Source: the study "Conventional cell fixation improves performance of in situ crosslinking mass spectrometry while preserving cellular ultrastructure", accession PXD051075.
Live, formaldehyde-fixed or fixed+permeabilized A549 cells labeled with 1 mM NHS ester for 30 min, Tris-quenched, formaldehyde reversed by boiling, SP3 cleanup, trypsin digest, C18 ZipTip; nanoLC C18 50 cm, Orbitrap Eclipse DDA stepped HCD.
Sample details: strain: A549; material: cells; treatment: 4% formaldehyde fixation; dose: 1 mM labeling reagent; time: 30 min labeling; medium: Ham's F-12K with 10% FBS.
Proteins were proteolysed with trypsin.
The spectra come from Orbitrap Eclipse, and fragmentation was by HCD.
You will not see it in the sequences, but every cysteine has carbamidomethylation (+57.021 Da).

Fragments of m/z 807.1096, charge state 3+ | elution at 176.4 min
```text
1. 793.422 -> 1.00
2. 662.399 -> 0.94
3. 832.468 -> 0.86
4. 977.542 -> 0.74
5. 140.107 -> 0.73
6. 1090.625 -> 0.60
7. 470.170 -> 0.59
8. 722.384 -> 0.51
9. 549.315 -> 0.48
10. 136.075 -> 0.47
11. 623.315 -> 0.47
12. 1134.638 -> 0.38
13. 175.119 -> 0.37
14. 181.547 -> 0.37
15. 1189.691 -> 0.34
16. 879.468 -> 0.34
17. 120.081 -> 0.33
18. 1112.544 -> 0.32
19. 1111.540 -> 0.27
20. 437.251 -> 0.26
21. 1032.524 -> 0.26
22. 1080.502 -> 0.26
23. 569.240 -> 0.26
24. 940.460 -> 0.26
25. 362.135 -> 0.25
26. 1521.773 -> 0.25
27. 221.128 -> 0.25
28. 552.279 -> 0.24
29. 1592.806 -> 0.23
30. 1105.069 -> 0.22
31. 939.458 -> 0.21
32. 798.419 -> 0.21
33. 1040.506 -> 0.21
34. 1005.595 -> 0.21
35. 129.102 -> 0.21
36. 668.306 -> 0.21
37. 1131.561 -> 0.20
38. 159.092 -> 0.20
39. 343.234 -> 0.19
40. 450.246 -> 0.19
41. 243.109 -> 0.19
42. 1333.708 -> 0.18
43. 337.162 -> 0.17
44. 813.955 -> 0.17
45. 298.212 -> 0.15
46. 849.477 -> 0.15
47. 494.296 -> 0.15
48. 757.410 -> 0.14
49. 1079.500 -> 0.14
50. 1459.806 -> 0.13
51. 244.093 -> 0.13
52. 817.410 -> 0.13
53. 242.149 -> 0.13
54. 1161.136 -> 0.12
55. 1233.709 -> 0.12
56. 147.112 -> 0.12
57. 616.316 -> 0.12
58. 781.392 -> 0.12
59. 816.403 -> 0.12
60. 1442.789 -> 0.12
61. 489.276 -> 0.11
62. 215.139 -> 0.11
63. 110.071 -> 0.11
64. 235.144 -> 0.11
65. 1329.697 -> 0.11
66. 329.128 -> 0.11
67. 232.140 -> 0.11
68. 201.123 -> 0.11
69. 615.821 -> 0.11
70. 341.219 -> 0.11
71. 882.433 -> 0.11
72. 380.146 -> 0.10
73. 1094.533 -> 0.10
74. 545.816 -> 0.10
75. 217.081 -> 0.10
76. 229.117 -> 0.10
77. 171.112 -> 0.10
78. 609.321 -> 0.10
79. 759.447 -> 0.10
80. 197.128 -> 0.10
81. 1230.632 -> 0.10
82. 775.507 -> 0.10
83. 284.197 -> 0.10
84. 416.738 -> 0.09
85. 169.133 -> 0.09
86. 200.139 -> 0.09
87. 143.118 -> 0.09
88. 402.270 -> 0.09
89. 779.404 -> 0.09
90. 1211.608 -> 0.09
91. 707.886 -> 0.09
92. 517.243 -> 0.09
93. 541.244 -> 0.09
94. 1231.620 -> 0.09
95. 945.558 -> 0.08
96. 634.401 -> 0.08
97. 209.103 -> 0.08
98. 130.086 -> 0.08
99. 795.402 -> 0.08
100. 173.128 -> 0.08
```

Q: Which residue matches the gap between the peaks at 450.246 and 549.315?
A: Spacing 99.069 -> valine (V), residue mass 99.068.

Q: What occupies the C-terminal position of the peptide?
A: Arginine, i.e. R.

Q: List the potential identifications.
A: AHQLVLPPCDVVIK[+56.0262]AVADYVR [90%]

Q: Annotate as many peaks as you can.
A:
immonium H 110.071
immonium Y 136.075
y1 175.119
b2 209.103
int AVA 242.149
b3 337.162
int QLV 341.219
y3 437.251
b4 450.246
int PPCD 470.170
y8++ 489.276
y9++ 545.816
b5 549.315
y4 552.279
int PPCDV 569.240
b11++ 615.821
y5 623.315
a6 634.401
b6 662.399
int PPCDVV 668.306
y6 722.384
b7 759.447
y7 793.422
b14++ 813.955
b15++ 849.477
y15++ 879.468
y8 977.542
y9 1090.625
b10 1131.561
y10 1189.691
b11 1230.632
b12 1329.697
b13 1442.789

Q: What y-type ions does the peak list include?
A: y1, y3, y4, y5, y6, y7, y8, y9, y10 and y15.

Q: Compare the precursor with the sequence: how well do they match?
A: The calculated m/z comes out at 807.1104, for an error of -1.0 ppm.